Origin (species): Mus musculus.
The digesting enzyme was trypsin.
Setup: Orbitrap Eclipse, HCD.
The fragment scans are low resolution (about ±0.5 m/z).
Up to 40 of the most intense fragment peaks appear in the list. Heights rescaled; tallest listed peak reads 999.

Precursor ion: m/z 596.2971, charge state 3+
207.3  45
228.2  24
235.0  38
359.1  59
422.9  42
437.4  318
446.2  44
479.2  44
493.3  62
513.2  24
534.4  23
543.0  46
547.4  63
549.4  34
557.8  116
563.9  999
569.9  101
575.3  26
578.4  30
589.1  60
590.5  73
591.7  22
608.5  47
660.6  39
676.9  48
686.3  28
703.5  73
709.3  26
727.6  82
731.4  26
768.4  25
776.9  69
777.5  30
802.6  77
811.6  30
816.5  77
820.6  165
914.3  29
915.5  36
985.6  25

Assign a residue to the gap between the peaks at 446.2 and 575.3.
The spacing of 129.1 matches glutamate (E), whose residue mass is 129.0.

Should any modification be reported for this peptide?
Nope.

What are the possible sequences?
{"FSVTHHYLVQESPDK": "99%"}

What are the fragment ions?
820.6: y14++, 727.6: y12++, 776.9: y13++, 493.3: b8++, 359.1: y3, 676.9: y11++, 608.5: y10++, 446.2: y4, 235.0: b2, 915.5: y8, 686.3: y6-NH3, 575.3: y5, 709.3: b6

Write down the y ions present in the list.
y3, y4, y5, y8, y10, y11, y12, y13 and y14.

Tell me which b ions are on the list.
b2, b6 and b8.